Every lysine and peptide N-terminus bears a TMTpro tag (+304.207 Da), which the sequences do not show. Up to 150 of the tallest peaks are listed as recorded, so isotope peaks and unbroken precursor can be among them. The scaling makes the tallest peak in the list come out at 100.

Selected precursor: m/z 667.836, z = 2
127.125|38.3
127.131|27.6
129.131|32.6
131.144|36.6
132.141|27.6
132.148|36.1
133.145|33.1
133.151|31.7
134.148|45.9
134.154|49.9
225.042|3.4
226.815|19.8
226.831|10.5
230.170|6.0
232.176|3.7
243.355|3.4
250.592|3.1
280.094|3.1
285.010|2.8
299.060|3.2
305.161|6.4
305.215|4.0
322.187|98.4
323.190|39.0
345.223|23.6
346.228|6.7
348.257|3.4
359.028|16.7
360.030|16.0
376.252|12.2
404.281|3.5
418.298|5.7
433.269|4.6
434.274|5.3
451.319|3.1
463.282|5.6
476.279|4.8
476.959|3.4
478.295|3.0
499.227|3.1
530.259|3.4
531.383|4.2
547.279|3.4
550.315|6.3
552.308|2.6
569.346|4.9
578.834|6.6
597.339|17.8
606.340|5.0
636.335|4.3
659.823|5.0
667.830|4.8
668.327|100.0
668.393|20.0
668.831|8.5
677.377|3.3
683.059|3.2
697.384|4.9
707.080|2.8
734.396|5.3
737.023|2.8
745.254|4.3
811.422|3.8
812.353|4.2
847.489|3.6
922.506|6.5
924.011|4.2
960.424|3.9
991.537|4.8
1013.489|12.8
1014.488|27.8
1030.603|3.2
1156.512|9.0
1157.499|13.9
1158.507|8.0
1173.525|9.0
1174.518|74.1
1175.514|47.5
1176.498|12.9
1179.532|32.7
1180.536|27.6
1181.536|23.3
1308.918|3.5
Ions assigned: 322.187 [y2], 376.252 [b1], 463.282 [b2], 550.315 [b3], 697.384 [b4], 811.422 [b5], 1013.489 [b7], 305.161 [y2-NH3], 348.257 [a1], 305.215 [tag ion], 127.125 [reporter ion], 127.131 [reporter ion], 129.131 [reporter ion], 131.144 [reporter ion], 132.141 [reporter ion], 132.148 [reporter ion], 133.145 [reporter ion], 133.151 [reporter ion], 134.148 [reporter ion], 134.154 [reporter ion], 323.190 [y2 M+1]
Match: ASSFNSDFR (98%)
Mods: only the fixed ones | Calculated monoisotopic mass: 1333.6587 Da | Explained intensity: 45% | Cleavages seen: 6 of 8 | From protein: Putative formyltransferase (Bd1681, Q6MMF2) | Order not shown by the fragments: S6-D7, F8-R9

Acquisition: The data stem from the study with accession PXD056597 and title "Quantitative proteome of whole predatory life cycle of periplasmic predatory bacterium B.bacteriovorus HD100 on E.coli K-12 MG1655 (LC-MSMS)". The sample material stems from Bdellovibrio bacteriovorus HD100. The sample: strain: HD100 and K-12 MG1655; material: cell pellet; genotype: wild type; medium: Ca/HEPES buffer. Cleavage enzyme: trypsin. Measurements were performed with Orbitrap Fusion Lumos as the instrument.